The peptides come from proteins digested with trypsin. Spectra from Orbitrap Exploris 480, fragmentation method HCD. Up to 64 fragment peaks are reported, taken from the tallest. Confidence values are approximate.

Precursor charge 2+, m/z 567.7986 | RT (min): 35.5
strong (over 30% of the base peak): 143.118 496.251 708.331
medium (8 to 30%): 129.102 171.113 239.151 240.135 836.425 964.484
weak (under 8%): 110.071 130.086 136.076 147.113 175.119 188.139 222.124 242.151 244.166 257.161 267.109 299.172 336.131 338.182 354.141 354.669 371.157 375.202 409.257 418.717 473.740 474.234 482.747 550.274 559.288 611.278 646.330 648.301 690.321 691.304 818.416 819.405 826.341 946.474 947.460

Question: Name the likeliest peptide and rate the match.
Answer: GIQKPDGTYR, firm

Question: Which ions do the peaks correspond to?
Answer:
136.076  imm Y
143.118  a2
171.113  b2
175.119  y1
242.151  internal IQ
257.161  internal QK
299.172  b3
338.182  y2
354.669  y6²⁺
371.157  internal PDGT
409.257  b4-H2O
418.717  y7²⁺
473.740  y8-H2O²⁺
474.234  y8-NH3²⁺
482.747  y8²⁺
496.251  y4
559.288  parent-NH3²⁺
611.278  y5
690.321  y6-H2O
691.304  y6-NH3
708.331  y6
818.416  y7-H2O
819.405  y7-NH3
836.425  y7
946.474  y8-H2O
947.460  y8-NH3
964.484  y8